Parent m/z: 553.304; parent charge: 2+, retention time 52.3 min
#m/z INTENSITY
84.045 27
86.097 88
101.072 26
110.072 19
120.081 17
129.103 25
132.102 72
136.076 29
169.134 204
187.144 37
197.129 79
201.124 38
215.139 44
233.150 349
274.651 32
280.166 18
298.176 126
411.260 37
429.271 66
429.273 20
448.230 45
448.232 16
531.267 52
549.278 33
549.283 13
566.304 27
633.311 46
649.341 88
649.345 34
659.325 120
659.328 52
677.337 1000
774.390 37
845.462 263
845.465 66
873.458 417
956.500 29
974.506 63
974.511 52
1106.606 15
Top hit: RYQTQPVTL
Chance of being right: 99%
Molecular formula: C49H80N14O15
Matched intensity: 88%
Backbone bonds with an ion: 6 of 8
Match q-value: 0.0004
Protein: Supervillin (SVIL, O95425)
Species: Homo sapiens
Neutral mass: 1104.593 Da
Marked peaks:
677.34 b5
873.46 b7
233.15 y2
845.46 a7
169.13 PV-CO internal
298.18 PVT internal
659.33 b5-H2O
649.34 a5
86.10 Imm-L/I
197.13 PV internal
132.10 y1
429.27 y4
974.51 b8
531.27 b4-H2O
448.23 b3
215.14 y2-H2O
201.12 VT internal
411.26 y4-H2O
774.39 b6
549.28 b4
136.08 Imm-Y
956.50 b8-H2O
84.05 Imm-Q-NH3
101.07 Imm-Q
280.17 PVT-H2O internal

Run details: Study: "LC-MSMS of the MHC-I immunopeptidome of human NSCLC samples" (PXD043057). The sample under study is from Homo sapiens. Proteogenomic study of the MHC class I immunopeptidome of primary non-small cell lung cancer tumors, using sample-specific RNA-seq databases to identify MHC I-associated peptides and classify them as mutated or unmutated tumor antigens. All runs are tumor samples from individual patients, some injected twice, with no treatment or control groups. Proteolytic digestion was not part of the sample preparation. The experiment used orbitrap as its mass spectrometer.